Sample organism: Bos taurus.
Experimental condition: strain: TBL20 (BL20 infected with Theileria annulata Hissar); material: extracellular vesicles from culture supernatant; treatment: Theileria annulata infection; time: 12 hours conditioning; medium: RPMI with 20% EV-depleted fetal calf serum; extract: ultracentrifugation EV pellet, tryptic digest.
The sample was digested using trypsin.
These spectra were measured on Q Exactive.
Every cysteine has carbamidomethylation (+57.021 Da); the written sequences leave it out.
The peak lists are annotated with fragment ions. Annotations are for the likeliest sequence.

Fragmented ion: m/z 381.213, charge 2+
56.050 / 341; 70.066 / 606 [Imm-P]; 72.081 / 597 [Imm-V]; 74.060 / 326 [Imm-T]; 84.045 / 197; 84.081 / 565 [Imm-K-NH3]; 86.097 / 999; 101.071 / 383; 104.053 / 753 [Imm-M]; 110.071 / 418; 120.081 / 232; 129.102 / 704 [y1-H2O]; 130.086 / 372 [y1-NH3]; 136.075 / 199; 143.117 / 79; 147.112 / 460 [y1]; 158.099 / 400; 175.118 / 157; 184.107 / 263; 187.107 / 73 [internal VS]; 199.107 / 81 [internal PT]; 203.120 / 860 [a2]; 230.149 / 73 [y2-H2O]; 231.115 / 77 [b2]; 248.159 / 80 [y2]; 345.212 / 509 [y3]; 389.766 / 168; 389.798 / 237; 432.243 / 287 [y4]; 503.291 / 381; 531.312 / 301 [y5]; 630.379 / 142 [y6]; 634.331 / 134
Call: MVVSPTK
P(correct): 0.99
Other possibilities: nothing close
Modifications: none | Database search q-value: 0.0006 | Protein match: Nucleolin (NCL, E1B8K6) | Species: Bos taurus | Precursor neutral mass: 760.411 Da | Order not shown by the fragments: none